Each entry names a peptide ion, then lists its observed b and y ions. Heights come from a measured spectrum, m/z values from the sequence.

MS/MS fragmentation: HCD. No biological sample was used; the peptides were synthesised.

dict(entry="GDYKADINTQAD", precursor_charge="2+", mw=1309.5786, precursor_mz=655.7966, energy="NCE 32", mz_values=[134.04,173.06,205.08,325.64,333.14,336.12,434.19,439.21,464.21,489.73,535.25,548.23,553.76,589.28,650.28,763.36,877.41,975.47,978.45,1106.51], intensity_values=[69,27,100,2,18,9,8,27,13,97,32,5,3,19,71,94,72,4,23,16], ion=["y(1)","b(2)","y(2)","b(6)(2+)","y(3)","b(3)","y(4)","b(8)(2+)","b(4)","b(9)(2+)","b(5)","y(5)","b(10)(2+)","b(11)(2+)","b(6)","b(7)","b(8)","y(9)","b(9)","b(10)"])

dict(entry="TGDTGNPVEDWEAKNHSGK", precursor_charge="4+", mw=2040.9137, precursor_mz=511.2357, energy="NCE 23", mz_values=[159.08,274.10,371.20,375.15,432.17,499.58,528.76,537.59,546.22,586.28,590.28,628.62,643.27,647.63,650.80,700.33,741.40,748.86,805.88,834.39], intensity_values=[6,4,2,3,6,62,7,2,26,9,2,4,13,2,100,12,1,32,1,3], ion=["b(2)","b(3)","y(7)(2+)","b(4)","b(5)","y(13)(3+)","y(9)(2+)","y(14)(3+)","b(6)","y(10)(2+)","y(16)(3+)","y(17)(3+)","b(7)","y(18)(3+)","y(11)(2+)","y(12)(2+)","y(7)","y(13)(2+)","y(14)(2+)","y(15)(2+)"])

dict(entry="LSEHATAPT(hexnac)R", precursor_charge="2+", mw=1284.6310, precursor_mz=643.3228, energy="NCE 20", mz_values=[175.12,467.22,478.74,479.25,538.26,543.26,576.30,586.78,639.31,647.34,710.35,748.38,819.42], intensity_values=[6,36,73,25,65,37,100,32,37,44,78,81,67], ion=["y(1)","b(4)","y(7)(2+)","y(2)","b(5)","y(8)(2+)","y(3)","y(9)(2+)","b(6)","y(4)","b(7)","y(5)","y(6)"])

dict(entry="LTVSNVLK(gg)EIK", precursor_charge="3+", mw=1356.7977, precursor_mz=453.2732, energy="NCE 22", mz_values=[147.11,215.14,260.20,316.19,372.73,389.24,401.24,422.27,479.29,515.28,522.81,549.81,572.34,614.35,622.86,631.38,744.46,843.53,957.57,1044.60,1098.62], intensity_values=[14,36,13,3,12,10,2,4,7,13,29,2,100,27,60,63,36,4,5,11,3], ion=["y(1)","b(2)","y(2)","y(4)(2+)","y(5)(2+)","y(3)","b(4)","y(6)(2+)","y(7)(2+)","b(5)","y(8)(2+)","b(9)(2+)","y(9)(2+)","b(6)","y(10)(2+)","y(4)","y(5)","y(6)","y(7)","y(8)","b(9)"])